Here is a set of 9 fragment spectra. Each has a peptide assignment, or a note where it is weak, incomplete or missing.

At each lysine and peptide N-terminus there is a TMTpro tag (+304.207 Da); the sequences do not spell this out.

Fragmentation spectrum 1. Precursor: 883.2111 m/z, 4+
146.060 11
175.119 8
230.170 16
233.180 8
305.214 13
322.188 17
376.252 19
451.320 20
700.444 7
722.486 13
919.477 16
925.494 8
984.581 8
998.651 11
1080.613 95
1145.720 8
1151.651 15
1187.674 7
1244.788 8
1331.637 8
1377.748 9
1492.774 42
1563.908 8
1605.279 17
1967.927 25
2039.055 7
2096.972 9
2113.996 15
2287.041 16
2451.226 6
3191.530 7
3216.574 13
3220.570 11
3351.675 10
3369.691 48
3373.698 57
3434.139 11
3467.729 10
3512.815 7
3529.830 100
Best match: APARPAPDAPEDTGDSDEWVFDKK picked at isotope +3 (confident)
Explained intensity: 38%
Cleavages seen: 12 of 23
Stretches of unproven order: P2-R4, P5-D8, P10-E11, T13-D17, D22-K23
What each peak is: whole tag 305.214, b1 376.252, y1 451.320, b4 700.444, y3 998.651, b8 1080.613, y4 1145.720, b9 1151.651, y5 1244.788, b11 1377.748, b12 1492.774, b17 1967.927, b18 2096.972

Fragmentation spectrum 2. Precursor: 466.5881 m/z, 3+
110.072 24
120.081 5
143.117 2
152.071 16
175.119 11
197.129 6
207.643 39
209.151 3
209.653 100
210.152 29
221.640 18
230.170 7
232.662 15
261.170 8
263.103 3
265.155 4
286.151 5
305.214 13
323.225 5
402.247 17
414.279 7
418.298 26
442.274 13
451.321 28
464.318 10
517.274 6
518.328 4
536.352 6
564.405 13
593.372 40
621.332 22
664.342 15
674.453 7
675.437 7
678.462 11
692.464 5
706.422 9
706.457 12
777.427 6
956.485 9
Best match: no reliable match

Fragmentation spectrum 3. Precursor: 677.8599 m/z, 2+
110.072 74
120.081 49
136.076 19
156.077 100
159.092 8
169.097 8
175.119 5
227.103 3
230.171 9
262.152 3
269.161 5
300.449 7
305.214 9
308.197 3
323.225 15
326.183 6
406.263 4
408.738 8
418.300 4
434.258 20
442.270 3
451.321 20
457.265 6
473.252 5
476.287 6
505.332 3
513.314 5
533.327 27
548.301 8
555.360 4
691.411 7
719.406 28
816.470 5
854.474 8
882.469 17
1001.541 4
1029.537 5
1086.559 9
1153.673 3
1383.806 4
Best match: EVWYFGLH (confident)
Error: +0.8 ppm
Explained intensity: 76%
Cleavages seen: 7 of 7
Stretches of unproven order: none
What each peak is: imm. H 110.072, imm. F 120.081, imm. Y 136.076, y1 156.077, imm. W 159.092, y2 269.161, whole tag 305.214, y3 326.183, a1 406.263, b1 434.258, y4 473.252, a2 505.332, b2 533.327, a3 691.411, b3 719.406, a4 854.474, b4 882.469, a5 1001.541, b5 1029.537, b6 1086.559

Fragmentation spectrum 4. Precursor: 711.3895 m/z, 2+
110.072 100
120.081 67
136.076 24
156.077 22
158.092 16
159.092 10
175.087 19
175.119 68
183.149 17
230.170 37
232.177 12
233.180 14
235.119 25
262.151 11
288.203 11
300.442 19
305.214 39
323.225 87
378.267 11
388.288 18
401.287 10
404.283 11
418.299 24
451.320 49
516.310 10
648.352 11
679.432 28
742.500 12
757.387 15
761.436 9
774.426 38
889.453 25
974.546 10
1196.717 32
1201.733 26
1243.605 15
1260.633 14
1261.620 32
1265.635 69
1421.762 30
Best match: LDDLVNW(ox)AR (tentative)
What each peak is: y1-NH3 158.092, imm. W 159.092, y1 175.119, whole tag 305.214, b1 418.299, b3 648.352, b4 761.436, y6 774.426, y7 889.453, b6 974.546, precursor 1421.762

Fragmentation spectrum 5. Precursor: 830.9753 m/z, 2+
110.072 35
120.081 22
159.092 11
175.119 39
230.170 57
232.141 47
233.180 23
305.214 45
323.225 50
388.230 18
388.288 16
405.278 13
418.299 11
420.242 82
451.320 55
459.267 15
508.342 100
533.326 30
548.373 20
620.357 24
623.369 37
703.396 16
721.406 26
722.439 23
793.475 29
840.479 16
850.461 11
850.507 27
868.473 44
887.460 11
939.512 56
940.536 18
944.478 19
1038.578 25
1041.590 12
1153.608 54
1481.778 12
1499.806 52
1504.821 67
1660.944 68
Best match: N(deam)LSTFAVDGK (confident)
Error: +1.9 ppm
Explained intensity: 59%
Cleavages seen: 9 of 9
Stretches of unproven order: none
What each peak is: imm. F 120.081, whole tag 305.214, b1 420.242, y1 451.320, y2 508.342, b2 533.326, b3 620.357, y3 623.369, b4-H2O 703.396, b4 721.406, y4 722.439, y5 793.475, a5 840.479, b5-H2O 850.461, b5 868.473, b6 939.512, y6 940.536, b7 1038.578, y7 1041.590, b8 1153.608, precursor 1660.944

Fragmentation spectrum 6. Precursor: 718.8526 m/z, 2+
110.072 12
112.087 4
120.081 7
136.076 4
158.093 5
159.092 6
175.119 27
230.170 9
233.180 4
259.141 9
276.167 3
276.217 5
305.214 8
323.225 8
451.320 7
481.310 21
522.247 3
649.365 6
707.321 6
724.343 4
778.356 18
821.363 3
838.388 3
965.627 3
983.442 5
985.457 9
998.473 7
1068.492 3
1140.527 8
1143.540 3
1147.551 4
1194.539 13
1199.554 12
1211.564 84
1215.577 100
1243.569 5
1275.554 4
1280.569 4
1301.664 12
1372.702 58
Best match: M(ox)FNWM(diox)VTR (tentative) / M(ox)FNW(diox)MVTR (tentative)
What each peak is under the best match: imm. R-NH3 112.087, imm. F 120.081, y1-NH3 158.093, imm. W 159.092, y1 175.119, y2-NH3 259.141, y2 276.167, whole tag 305.214, b3-CH4SO 649.365, y5-NH3 707.321, y5 724.343, y6-NH3 821.363, y6 838.388, y7 985.457, b5-CH4SO 998.473, b6-H2O 1143.540

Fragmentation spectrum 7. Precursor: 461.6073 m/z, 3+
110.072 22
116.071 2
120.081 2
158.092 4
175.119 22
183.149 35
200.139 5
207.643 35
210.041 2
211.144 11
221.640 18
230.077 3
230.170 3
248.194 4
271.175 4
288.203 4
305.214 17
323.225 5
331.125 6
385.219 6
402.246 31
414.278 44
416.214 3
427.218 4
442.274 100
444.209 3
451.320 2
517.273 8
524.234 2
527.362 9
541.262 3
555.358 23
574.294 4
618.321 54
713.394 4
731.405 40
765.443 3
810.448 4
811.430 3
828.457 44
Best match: HLPLTN(deam)NIR (confident)
Error: -0.1 ppm
Explained intensity: 88%
Cleavages seen: 8 of 8
Stretches of unproven order: none
What each peak is: imm. H 110.072, y1-NH3 158.092, y1 175.119, int LP-CO 183.149, int LP 211.144, b1^2+ 221.640, int N(deam)N 230.077, y2-NH3 271.175, y2 288.203, whole tag 305.214, int TN(deam)N 331.125, y3-NH3 385.219, y3 402.246, a1 414.278, int PLTN(deam) 427.218, b1 442.274, int LTN(deam)N 444.209, y4 517.273, a2 527.362, int PLTN(deam)N 541.262, b2 555.358, y5 618.321, y6-H2O 713.394, y6 731.405, y7-H2O 810.448, y7-NH3 811.430, y7 828.457

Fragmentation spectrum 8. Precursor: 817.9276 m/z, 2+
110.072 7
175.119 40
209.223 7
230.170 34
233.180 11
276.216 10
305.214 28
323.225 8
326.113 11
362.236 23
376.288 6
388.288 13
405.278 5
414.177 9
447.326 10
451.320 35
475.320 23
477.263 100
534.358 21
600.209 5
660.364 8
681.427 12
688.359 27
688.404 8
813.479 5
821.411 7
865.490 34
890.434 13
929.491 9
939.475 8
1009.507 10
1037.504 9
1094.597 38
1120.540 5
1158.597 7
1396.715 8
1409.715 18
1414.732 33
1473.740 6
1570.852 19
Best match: GDPNW(ox)FM(ox)K (leaning)
What each peak is: whole tag 305.214, b1 362.236, int PNW(ox) 414.177, y1 451.320, b2 477.263, y2-CH4SO 534.358, a4 660.364, y3-CH4SO 681.427, b4 688.359, b5 890.434, y4-H2O 929.491, a6 1009.507, b6 1037.504, y6-CH4SO 1094.597, b7-CH4SO 1120.540, y6 1158.597

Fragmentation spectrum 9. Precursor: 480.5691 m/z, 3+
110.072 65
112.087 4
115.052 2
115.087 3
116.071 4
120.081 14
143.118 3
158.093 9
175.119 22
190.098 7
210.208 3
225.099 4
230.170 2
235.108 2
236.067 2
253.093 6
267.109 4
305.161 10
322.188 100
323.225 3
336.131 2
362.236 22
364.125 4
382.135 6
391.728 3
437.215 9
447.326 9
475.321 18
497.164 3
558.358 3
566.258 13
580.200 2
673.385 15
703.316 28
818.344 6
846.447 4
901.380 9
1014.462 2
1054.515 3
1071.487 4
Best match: GLM(ox)DHEDFR (confident)
Error: +1.3 ppm
Explained intensity: 90%
Cleavages seen: 8 of 8
Stretches of unproven order: none
What each peak is: imm. H 110.072, imm. R-NH3 112.087, imm. F 120.081, y1-NH3 158.093, y1 175.119, int DH-CO 225.099, int DH 253.093, int HE 267.109, y2-NH3 305.161, y2 322.188, b1 362.236, int DHE-H2O 364.125, int DHE 382.135, y3 437.215, a2 447.326, b2 475.321, int DHED 497.164, b3-CH4SO 558.358, y4 566.258, b4-CH4SO 673.385, y5 703.316, y6 818.344, y7-CH4SO 901.380, y8-CH4SO 1014.462, b7-CH4SO 1054.515

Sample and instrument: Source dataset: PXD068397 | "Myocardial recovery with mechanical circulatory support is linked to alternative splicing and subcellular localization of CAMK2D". Material from Homo sapiens was analysed. Peptides were generated by digestion with trypsin. Tandem mass spectra were obtained on Q Exactive HF-X. Peaks come from MaxQuant's processed lists, in which most multiply charged fragments are given as 1+.